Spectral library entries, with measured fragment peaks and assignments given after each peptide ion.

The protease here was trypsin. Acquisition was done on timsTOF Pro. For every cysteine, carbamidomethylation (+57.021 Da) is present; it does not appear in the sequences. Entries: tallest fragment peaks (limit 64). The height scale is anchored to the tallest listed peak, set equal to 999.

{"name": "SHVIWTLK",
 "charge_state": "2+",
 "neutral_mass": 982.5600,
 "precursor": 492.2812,
 "data": [[759.474,999,"y6"],[547.316,689,"y4"],[660.402,669,"y5"],[225.095,620,"b2"],[448.766,610,"y7²⁺"],[354.708,584],[703.406,484],[473.169,476],[324.166,469,"b3"],[483.270,448,"precursor-H2O²⁺"],[414.707,440],[758.447,438],[702.401,407],[589.325,400],[437.250,341,"b4"],[585.161,341],[298.169,328],[770.450,318],[346.133,312],[364.722,305],[350.213,300,"HVI internal"],[652.378,297],[409.254,274,"a4"],[698.323,274],[507.289,269],[807.638,269],[324.155,266],[497.116,266],[723.720,266],[383.205,261],[728.401,259],[761.527,256],[243.106,254],[557.192,254],[706.368,254,"b6-H2O"],[761.070,251],[370.767,241],[459.754,241],[546.140,238],[401.210,236],[555.146,233],[775.403,233],[300.172,230],[362.247,230],[873.519,230],[607.339,228],[274.140,225],[255.112,223],[506.269,223],[643.393,223,"y5-NH3"],[595.311,220],[556.300,218],[578.328,218],[391.193,215],[807.329,215],[361.243,210,"y3"],[405.709,210],[501.311,210],[716.456,210],[724.368,210,"b6"],[978.517,205],[411.212,202],[436.617,202],[466.265,202]]}
Posterior probability: 99%

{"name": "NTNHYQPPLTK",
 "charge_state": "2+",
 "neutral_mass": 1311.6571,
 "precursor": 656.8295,
 "data": [[758.315,999,"b6"],[555.342,839,"y5"],[648.313,482,"precursor-NH3²⁺"],[759.307,280],[828.463,263,"y7-H2O"],[741.290,247,"b6-NH3"],[467.196,244,"b4"],[984.529,215],[497.211,213],[648.281,213],[847.475,207],[647.815,191,"precursor-H2O²⁺"],[711.278,185],[532.258,174],[428.182,169,"b7²⁺"],[603.266,166],[639.806,166],[630.259,160,"b5"],[648.233,149],[649.305,141],[443.100,131],[434.679,131],[639.309,131],[308.191,126],[361.241,125,"y3"],[569.241,120],[495.149,116],[573.329,115],[635.318,114],[593.290,112],[366.189,111],[519.669,108],[983.520,108,"y8"],[483.264,103,"y8-H2O²⁺"],[855.383,99,"b7"],[537.333,97,"y5-H2O"],[561.266,96],[1097.569,96,"y9"],[1086.595,95],[248.156,95,"y2"],[742.338,95],[458.290,94,"y4"],[358.250,93],[640.790,93],[598.234,93],[604.806,92],[583.696,91],[514.229,90],[490.261,89],[596.292,89],[985.520,89],[720.334,89],[720.349,89],[560.692,88],[310.176,87],[370.141,87],[575.723,87],[626.699,87],[605.297,86],[641.302,86],[815.212,86],[611.277,85],[515.224,84],[627.793,84]]}
Posterior probability: 99%